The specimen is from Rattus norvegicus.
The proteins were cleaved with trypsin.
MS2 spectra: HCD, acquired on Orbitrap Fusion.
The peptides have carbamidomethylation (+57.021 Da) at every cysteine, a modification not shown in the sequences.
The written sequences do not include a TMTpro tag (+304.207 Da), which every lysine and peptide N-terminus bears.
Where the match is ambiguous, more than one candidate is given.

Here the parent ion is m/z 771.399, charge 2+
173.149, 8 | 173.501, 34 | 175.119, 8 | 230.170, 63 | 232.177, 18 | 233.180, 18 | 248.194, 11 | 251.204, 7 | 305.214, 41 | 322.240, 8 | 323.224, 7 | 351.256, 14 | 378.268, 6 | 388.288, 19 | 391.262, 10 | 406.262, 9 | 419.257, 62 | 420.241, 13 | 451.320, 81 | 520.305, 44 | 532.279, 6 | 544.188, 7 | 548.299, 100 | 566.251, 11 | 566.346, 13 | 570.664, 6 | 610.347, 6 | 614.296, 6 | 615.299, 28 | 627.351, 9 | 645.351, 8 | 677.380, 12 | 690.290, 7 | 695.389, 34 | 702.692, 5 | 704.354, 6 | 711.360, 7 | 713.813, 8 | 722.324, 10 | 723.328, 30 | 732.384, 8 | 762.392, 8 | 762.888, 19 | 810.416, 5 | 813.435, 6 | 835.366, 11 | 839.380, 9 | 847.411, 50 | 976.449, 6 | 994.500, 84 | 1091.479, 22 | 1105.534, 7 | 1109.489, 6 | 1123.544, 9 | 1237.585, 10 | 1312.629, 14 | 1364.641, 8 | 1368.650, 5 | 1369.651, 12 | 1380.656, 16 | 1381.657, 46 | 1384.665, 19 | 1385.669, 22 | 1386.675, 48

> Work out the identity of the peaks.
305.214 (tag ion); 391.262 (a_1); 419.257 (b_1); 451.320 (y_1); 520.305 (a_2); 544.188 (internal PSDED); 548.299 (b_2); 566.346 (y_2); 645.351 (b_3); 677.380 (y_3-H2O); 695.389 (y_3); 732.384 (b_4); 762.392 (prec-H2O²⁺); 762.888 (prec-NH3²⁺); 810.416 (y_4); 847.411 (b_5); 976.449 (b_6); 994.500 (y_6); 1091.479 (b_7); 1105.534 (y_7-H2O); 1123.544 (y_7)

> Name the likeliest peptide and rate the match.
NEPSDEDK
Estimated confidence: 99%

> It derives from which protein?
Heme-binding protein 2 (Hebp2, A6JPA3), residues 196 to 203.

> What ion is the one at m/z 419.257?
The peak at m/z 419.257 comes from b_1, that is, the first residue (N), charge 1+.

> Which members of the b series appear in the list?
b1, b2, b3, b4, b5, b6 and b7.